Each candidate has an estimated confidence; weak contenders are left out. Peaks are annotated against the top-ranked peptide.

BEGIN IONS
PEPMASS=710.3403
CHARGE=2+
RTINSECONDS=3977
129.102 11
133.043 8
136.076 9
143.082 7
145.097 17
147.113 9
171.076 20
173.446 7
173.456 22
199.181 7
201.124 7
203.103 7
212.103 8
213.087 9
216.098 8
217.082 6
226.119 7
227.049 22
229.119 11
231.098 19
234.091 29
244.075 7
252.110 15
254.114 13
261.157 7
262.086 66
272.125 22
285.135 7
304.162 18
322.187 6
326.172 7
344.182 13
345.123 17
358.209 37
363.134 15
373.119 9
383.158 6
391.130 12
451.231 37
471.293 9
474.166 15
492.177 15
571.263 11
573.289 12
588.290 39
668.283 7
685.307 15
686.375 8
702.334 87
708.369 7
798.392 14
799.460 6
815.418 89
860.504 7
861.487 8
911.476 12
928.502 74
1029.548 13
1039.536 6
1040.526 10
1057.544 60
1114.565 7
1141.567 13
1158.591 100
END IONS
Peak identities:
304.162	y2+ +RE
451.231	y3+ +F
588.290	y4+ +H
702.334	y5+ +N
815.418	y6+ +L
928.502	y7+ +L
1057.544	y8+ +E
1158.591	y9+ +T
262.086	b2+ +TC(+57.02)
363.134	b3+ +T
492.177	b4+ +E
571.263	y4-NH3+
685.307	y5-NH3+
798.392	y6-NH3+
911.476	y7-NH3+
1039.536	y8-H2O+
1040.526	y8-NH3+
1141.567	y9-NH3+
244.075	b2-H2O+
345.123	b3-H2O+
474.166	b4-H2O+
234.091	a2+
203.103	internal TE-CO
213.087	internal TE-H2O
231.098	internal TE
252.110	internal NH
285.135	internal HF
326.172	internal TEL-H2O
344.182	internal TEL
373.119	internal C(+57.02)TE-H2O
391.130	internal C(+57.02)TE
133.043	immonium C(cam)
Matches:
#1 TC(+57.02)TELLNHFRE | 99%
Molecular formula: C60H94N18O20S | Calculated mass: 1418.6612 Da | Matched intensity: 71% | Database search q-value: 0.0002 | From protein: Transporter, MotA/TolQ/ExbB proton channel family protein (HMPREF0397_1028, D5RCU3) | Species: Fusobacterium nucleatum | Measured neutral mass: 1418.666 Da | Order not fixed by the main ion series: T1-C2, R10-E11

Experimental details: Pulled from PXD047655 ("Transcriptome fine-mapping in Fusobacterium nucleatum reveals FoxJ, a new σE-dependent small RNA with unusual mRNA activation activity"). The sample was sourced from Fusobacterium nucleatum subsp. nucleatum ATCC 23726. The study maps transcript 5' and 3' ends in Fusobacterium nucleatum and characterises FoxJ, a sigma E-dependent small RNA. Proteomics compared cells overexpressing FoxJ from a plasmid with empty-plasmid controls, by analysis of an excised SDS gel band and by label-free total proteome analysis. Sample details: strain: ATCC 23726; material: cells; genome: NZ_CP028109.1. Proteolytic enzyme: trypsin. The measurements used Orbitrap Fusion as the mass spectrometer and HCD for fragmentation.